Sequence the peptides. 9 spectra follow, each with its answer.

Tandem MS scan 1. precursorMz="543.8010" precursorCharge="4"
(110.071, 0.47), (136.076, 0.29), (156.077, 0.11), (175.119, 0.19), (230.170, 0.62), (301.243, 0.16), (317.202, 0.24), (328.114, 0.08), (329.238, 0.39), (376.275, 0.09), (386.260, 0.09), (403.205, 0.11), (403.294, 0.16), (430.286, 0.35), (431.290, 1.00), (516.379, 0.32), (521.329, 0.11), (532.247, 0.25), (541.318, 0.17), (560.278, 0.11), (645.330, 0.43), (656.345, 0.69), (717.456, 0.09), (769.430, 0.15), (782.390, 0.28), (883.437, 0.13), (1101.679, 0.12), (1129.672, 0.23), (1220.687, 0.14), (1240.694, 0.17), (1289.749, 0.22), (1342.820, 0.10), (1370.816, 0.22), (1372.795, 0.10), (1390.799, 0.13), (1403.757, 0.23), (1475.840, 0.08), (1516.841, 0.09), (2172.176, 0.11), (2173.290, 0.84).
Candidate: (tmt)-VPDDIYK(tmt)THLENNR
Confidence in the match: 99%
PTMs: a TMT 6/10/11-plex tag on the N-terminus and a TMT 6/10/11-plex tag on K7 | Molecular formula: C90[13C]8H156N24[15N]2O29 | Monoisotopic mass: 2171.1741 Da | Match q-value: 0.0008 | From protein: 26S proteasome non-ATPase regulatory subunit 2 (PSMD2, Q13200) | Protein's organism: Homo sapiens
Labelled peaks: 110.071 [imm H], 136.076 [imm Y], 175.119 [y(1)], 230.170 [intact tag], 301.243 [a(1)], 328.114 [int. PDD], 329.238 [b(1)], 403.205 [y(3)], 521.329 [int. YK(tmt)], 532.247 [y(4)], 541.318 [b(3)], 645.330 [y(5)], 656.345 [b(4)], 769.430 [b(5)], 782.390 [y(6)], 883.437 [y(7)], 1240.694 [y(8)], 1289.749 [b(7)], 1372.795 [b(8)-H2O], 1390.799 [b(8)], 1403.757 [y(9)], 1516.841 [y(10)], 2172.176 [precursor]

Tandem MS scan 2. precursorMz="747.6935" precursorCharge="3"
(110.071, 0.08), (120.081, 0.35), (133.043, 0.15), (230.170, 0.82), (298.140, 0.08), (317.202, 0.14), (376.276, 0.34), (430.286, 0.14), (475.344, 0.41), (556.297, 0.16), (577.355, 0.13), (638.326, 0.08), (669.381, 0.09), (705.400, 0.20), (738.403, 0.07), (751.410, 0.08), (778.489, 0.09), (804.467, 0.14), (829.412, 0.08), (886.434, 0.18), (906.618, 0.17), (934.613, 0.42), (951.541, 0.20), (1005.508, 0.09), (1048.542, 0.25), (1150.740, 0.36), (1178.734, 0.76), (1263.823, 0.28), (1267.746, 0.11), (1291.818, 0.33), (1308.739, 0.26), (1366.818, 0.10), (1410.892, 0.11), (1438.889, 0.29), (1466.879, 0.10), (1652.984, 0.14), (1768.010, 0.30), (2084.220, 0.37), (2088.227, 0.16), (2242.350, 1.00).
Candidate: (tmt)-YYLC(cam)GFC(cam)PAELFTNTR
Confidence in the match: 90%
PTMs: a TMT 6/10/11-plex tag on the N-terminus, carbamidomethylation on C4 and carbamidomethylation on C7 | Molecular formula: C99[13C]4H150N23[15N]O28S2 | Monoisotopic mass: 2240.0597 Da | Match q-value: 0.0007 | From protein: Luc7-like protein 3 (LUC7L3, O95232) | Protein's organism: Homo sapiens
Labelled peaks: 120.081 [imm F], 133.043 [imm C(cam)], 230.170 [intact tag], 556.297 [b(2)], 638.326 [y(5)], 669.381 [b(3)], 751.410 [y(6)], 829.412 [b(4)], 886.434 [b(5)], 1048.542 [y(9)]

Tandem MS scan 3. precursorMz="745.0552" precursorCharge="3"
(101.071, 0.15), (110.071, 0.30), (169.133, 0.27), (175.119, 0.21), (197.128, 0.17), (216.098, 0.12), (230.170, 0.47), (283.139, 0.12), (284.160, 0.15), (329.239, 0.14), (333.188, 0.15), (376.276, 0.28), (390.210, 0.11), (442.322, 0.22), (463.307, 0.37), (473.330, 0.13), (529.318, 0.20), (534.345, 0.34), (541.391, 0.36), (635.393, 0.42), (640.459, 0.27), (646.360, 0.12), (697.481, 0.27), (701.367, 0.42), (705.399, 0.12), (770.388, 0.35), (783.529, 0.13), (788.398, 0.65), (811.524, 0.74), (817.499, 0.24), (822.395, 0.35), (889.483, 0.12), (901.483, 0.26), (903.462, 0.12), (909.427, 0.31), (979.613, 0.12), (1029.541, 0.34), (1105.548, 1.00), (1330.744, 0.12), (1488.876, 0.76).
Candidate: (tmt)-DALGDSLQVPVSPSSTTSSR
Confidence in the match: 90%
PTMs: a TMT 6/10/11-plex tag on the N-terminus | Molecular formula: C90[13C]4H158N25[15N]O36 | Monoisotopic mass: 2232.1437 Da | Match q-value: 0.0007 | From protein: PALM2-AKAP2 fusion protein (PALM2AKAP2, Q9Y2D5) | Protein's organism: Homo sapiens
Labelled peaks: 101.071 [imm Q], 175.119 [y(1)], 230.170 [intact tag], 284.160 [int. PVS], 529.318 [b(3)], 701.367 [b(5)], 770.388 [b(6)-H2O], 788.398 [b(6)], 822.395 [y(8)], 901.483 [b(7)], 909.427 [y(9)], 1029.541 [b(8)], 1105.548 [y(11)]

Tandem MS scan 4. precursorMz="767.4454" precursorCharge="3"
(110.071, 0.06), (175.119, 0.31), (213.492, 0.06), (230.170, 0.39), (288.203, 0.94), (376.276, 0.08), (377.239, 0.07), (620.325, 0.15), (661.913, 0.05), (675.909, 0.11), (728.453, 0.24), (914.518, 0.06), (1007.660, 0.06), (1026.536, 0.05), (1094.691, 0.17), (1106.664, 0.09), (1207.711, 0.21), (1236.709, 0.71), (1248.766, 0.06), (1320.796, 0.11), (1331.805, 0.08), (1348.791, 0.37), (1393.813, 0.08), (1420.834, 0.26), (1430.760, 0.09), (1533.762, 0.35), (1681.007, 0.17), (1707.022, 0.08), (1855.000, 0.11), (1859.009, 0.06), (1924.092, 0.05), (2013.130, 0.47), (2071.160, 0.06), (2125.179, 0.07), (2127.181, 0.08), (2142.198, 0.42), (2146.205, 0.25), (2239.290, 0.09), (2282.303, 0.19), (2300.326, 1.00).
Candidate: (tmt)-FAGDK(tmt)GYLTK(tmt)EDLR
Confidence in the match: 90%
PTMs: a TMT 6/10/11-plex tag on the N-terminus, a TMT 6/10/11-plex tag on K5 and a TMT 6/10/11-plex tag on K10 | Molecular formula: C96[13C]12H173N22[15N]3O29 | Monoisotopic mass: 2299.3145 Da | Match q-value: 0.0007 | From protein: Protein S100-A10 (S100A10, P60903) | Protein's organism: Homo sapiens
Labelled peaks: 175.119 [y(1)], 230.170 [intact tag], 288.203 [y(2)], 377.239 [b(1)], 620.325 [b(4)], 1681.007 [y(10)], 1924.092 [y(13)], 2013.130 [b(12)], 2300.326 [precursor]

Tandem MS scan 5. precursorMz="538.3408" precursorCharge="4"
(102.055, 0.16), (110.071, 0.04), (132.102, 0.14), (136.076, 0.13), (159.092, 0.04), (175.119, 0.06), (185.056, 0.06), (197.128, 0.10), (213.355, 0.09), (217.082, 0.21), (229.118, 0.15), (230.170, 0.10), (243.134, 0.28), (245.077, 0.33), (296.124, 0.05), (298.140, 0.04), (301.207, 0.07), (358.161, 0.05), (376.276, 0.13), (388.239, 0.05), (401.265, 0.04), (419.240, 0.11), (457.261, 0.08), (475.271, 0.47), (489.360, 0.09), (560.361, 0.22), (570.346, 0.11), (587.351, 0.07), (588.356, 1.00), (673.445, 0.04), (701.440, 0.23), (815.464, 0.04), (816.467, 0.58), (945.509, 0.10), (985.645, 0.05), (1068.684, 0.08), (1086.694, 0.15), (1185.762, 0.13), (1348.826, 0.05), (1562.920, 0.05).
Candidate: (tmt)-VK(tmt)DLATVYVDVLK(tmt)
Confidence in the match: 99%
PTMs: a TMT 6/10/11-plex tag on the N-terminus, a TMT 6/10/11-plex tag on K2 and a TMT 6/10/11-plex tag on K13 | Molecular formula: C92[13C]12H175N18[15N]3O26 | Monoisotopic mass: 2149.3331 Da | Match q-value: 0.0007 | From protein: Apolipoprotein A-I (APOA1, P02647) | Protein's organism: Homo sapiens
Labelled peaks: 136.076 [imm Y], 230.170 [intact tag], 376.276 [y(1)], 401.265 [b(3)^2+], 489.360 [y(2)], 985.645 [b(5)], 1068.684 [b(6)-H2O], 1086.694 [b(6)], 1185.762 [b(7)], 1348.826 [b(8)], 1562.920 [b(10)]

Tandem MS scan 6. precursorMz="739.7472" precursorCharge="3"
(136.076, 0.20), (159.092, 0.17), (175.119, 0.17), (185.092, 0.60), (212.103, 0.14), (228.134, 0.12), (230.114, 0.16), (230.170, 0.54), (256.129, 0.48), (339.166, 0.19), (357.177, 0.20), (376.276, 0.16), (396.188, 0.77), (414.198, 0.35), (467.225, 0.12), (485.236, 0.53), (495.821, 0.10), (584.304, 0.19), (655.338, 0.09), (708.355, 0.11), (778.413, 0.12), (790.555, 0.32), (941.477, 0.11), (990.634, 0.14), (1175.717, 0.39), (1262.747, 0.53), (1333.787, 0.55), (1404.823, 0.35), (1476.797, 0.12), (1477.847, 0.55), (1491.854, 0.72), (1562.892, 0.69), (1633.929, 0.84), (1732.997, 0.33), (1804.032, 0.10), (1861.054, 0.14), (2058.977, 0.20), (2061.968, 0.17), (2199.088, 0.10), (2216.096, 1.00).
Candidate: (ac)-AAATGAVAASAASGQAEGK(tmt)K(tmt)
Confidence in the match: 99%
PTMs: acetylation on the N-terminus, a TMT 6/10/11-plex tag on K19 and a TMT 6/10/11-plex tag on K20 | Molecular formula: C88[13C]8H163N25[15N]2O32 | Monoisotopic mass: 2216.2167 Da | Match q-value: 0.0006 | From protein: SAFB-like transcription modulator (SLTM, Q9NWH9) | Protein's organism: Homo sapiens
Labelled peaks: 185.092 [b(2)], 212.103 [int. ATG-H2O], 228.134 [a(3)], 230.114 [int. ATG], 230.170 [intact tag], 256.129 [b(3)], 339.166 [b(4)-H2O], 357.177 [b(4)], 376.276 [y(1)], 396.188 [b(5)-H2O], 414.198 [b(5)], 467.225 [b(6)-H2O], 485.236 [b(6)], 495.821 [y(5)^2+], 584.304 [b(7)], 655.338 [b(8)], 790.555 [y(3)], 990.634 [y(5)], 1175.717 [y(7)], 1262.747 [y(8)], 1333.787 [y(9)], 1404.823 [y(10)], 1491.854 [y(11)], 1562.892 [y(12)], 1633.929 [y(13)], 1732.997 [y(14)], 1804.032 [y(15)], 1861.054 [y(16)]

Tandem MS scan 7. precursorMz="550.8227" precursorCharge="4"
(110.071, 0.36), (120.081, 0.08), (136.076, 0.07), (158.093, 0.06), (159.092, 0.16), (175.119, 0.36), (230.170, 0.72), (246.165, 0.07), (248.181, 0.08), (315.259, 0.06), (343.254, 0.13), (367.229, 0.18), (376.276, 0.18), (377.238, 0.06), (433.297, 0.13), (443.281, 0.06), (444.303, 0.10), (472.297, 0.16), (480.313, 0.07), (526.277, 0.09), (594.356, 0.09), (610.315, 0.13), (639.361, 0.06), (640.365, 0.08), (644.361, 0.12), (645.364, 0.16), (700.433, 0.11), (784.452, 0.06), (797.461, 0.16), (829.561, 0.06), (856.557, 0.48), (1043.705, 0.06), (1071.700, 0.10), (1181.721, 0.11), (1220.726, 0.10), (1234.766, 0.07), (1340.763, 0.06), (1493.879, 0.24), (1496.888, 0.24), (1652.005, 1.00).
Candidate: (tmt)-HINTWVAEK(tmt)TEGK(tmt)
Confidence in the match: 99%
PTMs: a TMT 6/10/11-plex tag on the N-terminus, a TMT 6/10/11-plex tag on K9 and a TMT 6/10/11-plex tag on K13 | Molecular formula: C91[13C]12H165N22[15N]3O27 | Monoisotopic mass: 2199.2620 Da | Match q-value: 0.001 | From protein: Serpin B6 (SERPINB6, P35237) | Protein's organism: Homo sapiens
Labelled peaks: 110.071 [imm H], 159.092 [imm W], 230.170 [intact tag], 367.229 [b(1)], 376.276 [y(1)], 433.297 [y(2)], 480.313 [b(2)], 594.356 [b(3)], 1220.726 [y(7)]

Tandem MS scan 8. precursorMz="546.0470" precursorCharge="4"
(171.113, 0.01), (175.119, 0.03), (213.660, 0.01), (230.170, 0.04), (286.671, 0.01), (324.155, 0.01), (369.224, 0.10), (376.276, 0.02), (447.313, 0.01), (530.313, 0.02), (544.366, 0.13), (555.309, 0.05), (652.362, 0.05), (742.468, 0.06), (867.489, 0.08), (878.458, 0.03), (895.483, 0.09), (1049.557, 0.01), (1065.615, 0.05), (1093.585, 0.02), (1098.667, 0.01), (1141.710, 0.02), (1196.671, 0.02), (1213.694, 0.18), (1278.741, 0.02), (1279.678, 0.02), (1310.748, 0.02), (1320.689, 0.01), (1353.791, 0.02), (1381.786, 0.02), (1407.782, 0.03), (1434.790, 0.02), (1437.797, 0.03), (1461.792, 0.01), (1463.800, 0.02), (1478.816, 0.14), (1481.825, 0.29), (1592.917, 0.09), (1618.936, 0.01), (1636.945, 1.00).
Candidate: (tmt)-RPK(tmt)EEDPATGTGDPPR
Confidence in the match: 90%
PTMs: a TMT 6/10/11-plex tag on the N-terminus and a TMT 6/10/11-plex tag on K3 | Molecular formula: C87[13C]8H155N25[15N]2O31 | Monoisotopic mass: 2180.1591 Da | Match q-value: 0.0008 | From protein: Ubiquitin carboxyl-terminal hydrolase 5 (USP5, P45974) | Protein's organism: Homo sapiens
Labelled peaks: 175.119 [y(1)], 230.170 [intact tag], 369.224 [y(3)], 1098.667 [b(5)], 1196.671 [b(6)-NH3], 1213.694 [b(6)], 1310.748 [b(7)], 1353.791 [a(8)], 1381.786 [b(8)]

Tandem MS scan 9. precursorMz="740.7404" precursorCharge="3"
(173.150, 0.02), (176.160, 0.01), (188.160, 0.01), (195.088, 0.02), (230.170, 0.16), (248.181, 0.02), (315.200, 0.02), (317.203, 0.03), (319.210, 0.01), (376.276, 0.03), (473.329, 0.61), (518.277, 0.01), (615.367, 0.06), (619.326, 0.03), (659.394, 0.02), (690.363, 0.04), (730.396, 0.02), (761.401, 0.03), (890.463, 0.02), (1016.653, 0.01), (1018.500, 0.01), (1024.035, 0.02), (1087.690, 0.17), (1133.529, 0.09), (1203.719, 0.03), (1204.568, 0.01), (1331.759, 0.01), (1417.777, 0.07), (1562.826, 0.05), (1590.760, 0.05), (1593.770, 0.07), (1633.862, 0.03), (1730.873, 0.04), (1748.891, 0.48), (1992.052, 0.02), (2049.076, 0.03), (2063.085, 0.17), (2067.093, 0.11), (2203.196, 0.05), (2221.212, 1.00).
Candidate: (tmt)-SNSTAAQEDAK(tmt)ADPK(tmt)
Confidence in the match: 99%
PTMs: a TMT 6/10/11-plex tag on the N-terminus, a TMT 6/10/11-plex tag on K11 and a TMT 6/10/11-plex tag on K15 | Molecular formula: C85[13C]12H161N22[15N]3O33 | Monoisotopic mass: 2219.2002 Da | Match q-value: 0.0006 | From protein: Zinc finger protein 185 (ZNF185, O15231) | Protein's organism: Homo sapiens
Labelled peaks: 230.170 [intact tag], 317.203 [b(1)], 376.276 [y(1)], 473.329 [y(2)], 518.277 [b(3)], 615.367 [int. DAK(tmt)A], 619.326 [b(4)], 659.394 [y(4)], 690.363 [b(5)], 761.401 [b(6)], 1016.653 [y(5)], 1018.500 [b(8)], 1087.690 [y(6)], 1133.529 [b(9)], 1204.568 [b(10)], 1331.759 [y(8)], 1730.873 [b(13)-NH3]

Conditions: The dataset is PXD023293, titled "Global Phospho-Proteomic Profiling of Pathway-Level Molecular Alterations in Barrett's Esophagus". The biological material was derived from Homo sapiens. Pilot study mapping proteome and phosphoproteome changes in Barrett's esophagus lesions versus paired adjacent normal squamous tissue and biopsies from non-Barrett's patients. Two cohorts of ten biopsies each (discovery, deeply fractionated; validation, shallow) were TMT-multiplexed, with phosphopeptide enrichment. The enzyme used for digestion was trypsin. Data were collected on Q Exactive HF-X. Fragments with a clear isotope pattern were recalculated as singly charged ions.